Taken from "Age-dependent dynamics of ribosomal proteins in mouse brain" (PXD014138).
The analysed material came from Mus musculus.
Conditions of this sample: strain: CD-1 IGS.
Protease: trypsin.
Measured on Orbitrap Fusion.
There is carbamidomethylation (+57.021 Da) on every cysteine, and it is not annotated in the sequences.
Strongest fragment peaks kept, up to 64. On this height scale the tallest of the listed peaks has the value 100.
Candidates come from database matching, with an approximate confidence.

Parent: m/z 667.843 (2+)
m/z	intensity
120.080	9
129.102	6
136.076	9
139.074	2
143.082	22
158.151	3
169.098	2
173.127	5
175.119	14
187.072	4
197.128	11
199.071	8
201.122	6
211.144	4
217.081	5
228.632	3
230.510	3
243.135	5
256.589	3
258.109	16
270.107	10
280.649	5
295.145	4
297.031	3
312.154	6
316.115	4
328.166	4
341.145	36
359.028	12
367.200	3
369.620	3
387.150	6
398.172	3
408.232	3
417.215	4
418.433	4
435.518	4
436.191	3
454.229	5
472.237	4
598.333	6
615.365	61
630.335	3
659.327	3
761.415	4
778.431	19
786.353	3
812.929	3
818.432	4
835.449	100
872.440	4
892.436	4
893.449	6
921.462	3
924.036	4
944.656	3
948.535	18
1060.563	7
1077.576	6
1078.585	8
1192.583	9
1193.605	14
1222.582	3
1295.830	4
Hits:
* AADT[Formyl]IGYPVMIR (0.90)
Formula: C59H95N15O18S; Explained intensity: 54%; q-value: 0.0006; Protein match: Carbamoyl-phosphate synthase [ammonia], mitochondrial (Cps1, Q8C196); Location: 576-587; Measured neutral mass: 1333.671 Da; Order not shown by the fragments: P8-I11
Annotated peaks: 175.119 (y1), 615.365 (y5), 778.431 (y6), 835.449 (y7), 948.535 (y8), 1077.576 (y9), 143.082 (b2), 258.109 (b3), 387.150 (b4), 598.333 (y5-NH3), 659.327 (precursor-NH3 2+), 187.072 (internal AD), 197.128 (internal PV), 243.135 (internal T[Formyl]I), 316.115 (internal ADT[Formyl]), 417.215 (internal GYPV), 136.076 (imm(Y))